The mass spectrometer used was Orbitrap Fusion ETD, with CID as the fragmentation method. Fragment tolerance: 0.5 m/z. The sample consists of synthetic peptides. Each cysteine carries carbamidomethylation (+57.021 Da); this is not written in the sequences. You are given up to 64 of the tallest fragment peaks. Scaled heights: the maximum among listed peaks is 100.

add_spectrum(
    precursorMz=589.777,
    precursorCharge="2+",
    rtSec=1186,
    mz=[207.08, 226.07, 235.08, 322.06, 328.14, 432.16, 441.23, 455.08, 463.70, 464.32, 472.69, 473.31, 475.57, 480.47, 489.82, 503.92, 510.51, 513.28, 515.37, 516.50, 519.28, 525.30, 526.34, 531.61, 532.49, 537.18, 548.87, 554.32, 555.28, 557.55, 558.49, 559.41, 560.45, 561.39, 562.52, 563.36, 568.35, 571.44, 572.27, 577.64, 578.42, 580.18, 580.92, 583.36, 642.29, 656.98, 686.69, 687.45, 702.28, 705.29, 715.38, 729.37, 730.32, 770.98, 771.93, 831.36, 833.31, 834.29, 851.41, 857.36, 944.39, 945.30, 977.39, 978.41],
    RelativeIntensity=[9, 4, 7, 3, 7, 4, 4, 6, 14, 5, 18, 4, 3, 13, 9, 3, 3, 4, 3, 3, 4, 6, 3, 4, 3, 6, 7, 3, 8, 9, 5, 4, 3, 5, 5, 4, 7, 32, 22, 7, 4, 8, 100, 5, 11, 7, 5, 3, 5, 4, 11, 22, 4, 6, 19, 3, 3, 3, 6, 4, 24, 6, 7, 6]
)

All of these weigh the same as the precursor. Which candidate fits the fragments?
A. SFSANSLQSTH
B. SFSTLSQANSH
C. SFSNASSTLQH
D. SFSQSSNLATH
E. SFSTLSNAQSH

(D)
Matched b and y ion counts: 5 for A, 5 for B, 5 for C, 12 for D and 5 for E.

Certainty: 0.99
Fragment annotation: 580.92 [parent-H2O++] | 944.39 [y9] | 729.37 [y7] | 472.69 [y9++] | 463.70 [y9-H2O++] | 642.29 [y6] | 207.08 [a2] | 555.28 [y5] | 235.08 [b2] | 328.14 [y3] | 851.41 [b8] | 945.30 [y9 iso1] | 432.16 [b4-H2O] | 857.36 [y8] | 519.28 [b5-H2O] | 441.23 [y4] | 730.32 [y7 iso1] | 834.29 [b8-NH3] | 833.31 [b8-H2O] | 322.06 [b3]